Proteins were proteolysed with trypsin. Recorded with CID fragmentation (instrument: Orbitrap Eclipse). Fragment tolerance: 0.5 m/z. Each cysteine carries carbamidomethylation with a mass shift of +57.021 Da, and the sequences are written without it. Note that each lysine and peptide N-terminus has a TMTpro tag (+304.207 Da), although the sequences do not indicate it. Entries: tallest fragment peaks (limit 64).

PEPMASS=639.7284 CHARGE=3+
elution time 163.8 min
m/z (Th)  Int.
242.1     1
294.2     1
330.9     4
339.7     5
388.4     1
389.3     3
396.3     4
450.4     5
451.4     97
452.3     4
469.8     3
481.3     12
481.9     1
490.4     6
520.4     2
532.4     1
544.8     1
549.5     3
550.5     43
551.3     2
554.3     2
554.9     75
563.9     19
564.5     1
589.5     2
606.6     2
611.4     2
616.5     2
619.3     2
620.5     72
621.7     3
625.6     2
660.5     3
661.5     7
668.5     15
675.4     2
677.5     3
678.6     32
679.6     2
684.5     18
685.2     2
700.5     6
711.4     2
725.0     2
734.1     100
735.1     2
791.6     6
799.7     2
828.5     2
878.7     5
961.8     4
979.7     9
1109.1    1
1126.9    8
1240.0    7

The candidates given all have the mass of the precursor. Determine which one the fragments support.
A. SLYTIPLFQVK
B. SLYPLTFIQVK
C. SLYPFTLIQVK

B fits best. Matched b and y ions per candidate: 9 for A, 14 for B and 11 for C.

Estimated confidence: confident, 99%
Peak assignments: 451.4 [y1], 452.3 [y1 isotope], 469.8 [y5++], 481.3 [b6-H2O++], 490.4 [b6++], 550.5 [y2], 551.3 [y2 isotope], 554.9 [b7-H2O++], 563.9 [b7++], 620.5 [b8++], 660.5 [y3-H2O], 661.5 [y3-NH3], 668.5 [b3], 675.4 [b9-H2O++], 678.6 [y3], 679.6 [y3 isotope], 684.5 [b9++], 734.1 [b10++], 791.6 [y4], 878.7 [b5], 961.8 [b6-H2O], 979.7 [b6], 1126.9 [b7], 1240.0 [b8]